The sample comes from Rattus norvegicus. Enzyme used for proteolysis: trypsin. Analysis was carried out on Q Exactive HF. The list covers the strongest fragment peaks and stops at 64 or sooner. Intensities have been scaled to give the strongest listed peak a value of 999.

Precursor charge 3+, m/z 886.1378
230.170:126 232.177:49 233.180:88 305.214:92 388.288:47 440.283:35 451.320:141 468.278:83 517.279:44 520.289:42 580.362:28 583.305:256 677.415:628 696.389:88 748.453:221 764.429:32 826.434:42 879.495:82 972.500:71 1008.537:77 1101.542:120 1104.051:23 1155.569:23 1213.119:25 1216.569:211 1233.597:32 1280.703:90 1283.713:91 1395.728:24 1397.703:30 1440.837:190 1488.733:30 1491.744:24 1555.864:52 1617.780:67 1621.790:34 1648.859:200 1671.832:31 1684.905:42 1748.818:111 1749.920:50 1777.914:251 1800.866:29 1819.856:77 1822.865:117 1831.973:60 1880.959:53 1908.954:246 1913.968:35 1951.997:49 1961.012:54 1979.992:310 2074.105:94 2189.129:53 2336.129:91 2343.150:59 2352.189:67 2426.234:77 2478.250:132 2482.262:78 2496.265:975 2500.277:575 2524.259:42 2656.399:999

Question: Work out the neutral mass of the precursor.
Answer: 2655.392 Da. Working: subtract the proton mass 1.00728 from the m/z, then multiply by 3.

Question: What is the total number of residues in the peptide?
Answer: 14 amino acid residues.

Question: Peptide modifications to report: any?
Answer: Yes, this peptide has a TMTpro tag on the N-terminus, a TMTpro tag on K8 and a TMTpro tag on K14.

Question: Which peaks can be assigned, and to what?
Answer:
y1+ +K(+304.21)	451.320
y2+ +E	580.362
y3+ +P	677.415
y4+ +A	748.453
y5+ +M	879.495
y6+ +E	1008.537
y7+ +K(+304.21)	1440.837
y8+ +D	1555.864
y9+ +E	1684.905
y10+ +F	1831.973
y11+ +E	1961.012
y12+ +I	2074.105
y13+ +D	2189.129
b1+ +(+304.21)-Y	468.278
b2+ +D	583.305
b3+ +I	696.389
b5+ +EF	972.500
b6+ +E	1101.542
b7+ +D	1216.569
b8+ +K(+304.21)	1648.859
b9+ +E	1777.914
b10+ +M	1908.954
b11+ +A	1979.992
a1+	440.283
a9+	1749.920
a10+	1880.959
a11+	1951.997
parent+	2656.399
int(K(+304.21)EMA)	764.429
whole tag	305.214

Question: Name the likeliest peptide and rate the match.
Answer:
- (+304.21)-YDIEFEDK(+304.21)EMAPEK(+304.21) (prob. 99%)

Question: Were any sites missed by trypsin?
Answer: Missed cleavages: 1; C-terminal to K8.

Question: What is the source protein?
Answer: Neural cell adhesion molecule L1 (L1cam, Q05695), residues 647 to 660 (other genes whose proteins hold it: 1).

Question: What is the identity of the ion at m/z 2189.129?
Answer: For m/z 2189.129, the assignment is y13+: the last 13 residues (DIEFEDKEMAPEK), charge 1+.